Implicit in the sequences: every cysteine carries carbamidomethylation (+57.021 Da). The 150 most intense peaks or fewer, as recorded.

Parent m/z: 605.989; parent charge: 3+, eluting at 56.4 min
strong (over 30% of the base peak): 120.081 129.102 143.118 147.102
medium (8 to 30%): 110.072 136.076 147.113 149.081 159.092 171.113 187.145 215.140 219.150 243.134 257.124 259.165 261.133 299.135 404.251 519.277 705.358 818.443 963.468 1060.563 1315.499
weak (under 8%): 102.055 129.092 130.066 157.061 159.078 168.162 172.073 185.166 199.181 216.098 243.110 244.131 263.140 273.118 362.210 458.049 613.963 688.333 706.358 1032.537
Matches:
1. GITNGAELLEIWDKEK (fairly high)
PTMs: none; Elemental formula: C81H130N20O27; From protein: Oxidoreductase, FAD-dependent (TPE_2253, S5ZQ10); Residues: 103-118; Stretches of unproven order: G1-I2, T3-L8, L9-E10, K14-E15
Assignments:
m/z 147.11: y1
m/z 404.25: y3
m/z 519.28: y4
m/z 705.36: y5
m/z 818.44: y6
m/z 1060.56: y8
m/z 171.11: b2
m/z 129.10: y1-H2O
m/z 130.07: y2-NH3^2+
m/z 688.33: y5-NH3
m/z 143.12: a2
m/z 243.11: internal-NGA
m/z 273.12: internal-TNG
m/z 102.06: immonium E
m/z 159.09: immonium W
m/z 706.36: y5 isotope

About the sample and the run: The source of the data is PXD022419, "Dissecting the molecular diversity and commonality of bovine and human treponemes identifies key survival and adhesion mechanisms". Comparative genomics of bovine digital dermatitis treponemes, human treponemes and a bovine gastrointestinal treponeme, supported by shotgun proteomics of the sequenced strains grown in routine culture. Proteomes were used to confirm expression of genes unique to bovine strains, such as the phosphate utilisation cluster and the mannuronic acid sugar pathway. Proteolysis was carried out with trypsin. What were the spectra measured on? Q Exactive.